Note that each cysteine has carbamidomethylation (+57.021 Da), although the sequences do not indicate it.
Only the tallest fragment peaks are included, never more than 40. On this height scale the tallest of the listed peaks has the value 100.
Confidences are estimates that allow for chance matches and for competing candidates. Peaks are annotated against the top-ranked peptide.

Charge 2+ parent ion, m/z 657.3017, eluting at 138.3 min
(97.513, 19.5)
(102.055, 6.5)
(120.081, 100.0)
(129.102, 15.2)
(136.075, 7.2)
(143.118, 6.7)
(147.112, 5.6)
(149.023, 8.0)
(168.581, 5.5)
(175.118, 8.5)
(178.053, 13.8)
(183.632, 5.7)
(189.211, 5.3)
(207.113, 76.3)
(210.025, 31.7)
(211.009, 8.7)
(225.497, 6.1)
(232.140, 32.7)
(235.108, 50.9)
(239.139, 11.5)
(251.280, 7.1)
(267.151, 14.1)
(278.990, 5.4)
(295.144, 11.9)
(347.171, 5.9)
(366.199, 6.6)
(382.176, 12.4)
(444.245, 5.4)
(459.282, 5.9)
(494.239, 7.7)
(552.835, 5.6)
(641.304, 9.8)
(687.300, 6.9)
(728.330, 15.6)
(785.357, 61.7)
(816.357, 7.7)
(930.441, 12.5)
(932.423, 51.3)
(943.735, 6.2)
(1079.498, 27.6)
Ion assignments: Imm-F 120.081 | y_1 175.118 | a_2 207.113 | y_2 232.140 | b_2 235.108 | int. FF-CO 267.151 | int. FF 295.144 | y_3 347.171 | b_3 382.176 | y_4 494.239 | y_5 641.304 | y_6 728.330 | y_7 785.357 | y_8 932.423 | y_9 1079.498
Proposed sequence: SFFFGSFFN(deam)GR
P(correct): 99%
PTMs: deamidation on N9
Theoretical neutral mass: 1312.5877 Da
Precursor neutral mass: 1312.589 Da

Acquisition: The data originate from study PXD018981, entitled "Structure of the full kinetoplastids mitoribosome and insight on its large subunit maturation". The study's record names Leishmania tarentolae and Trypanosoma cruzi cruzi. Proteolysis: trypsin. MS instrument: Q Exactive.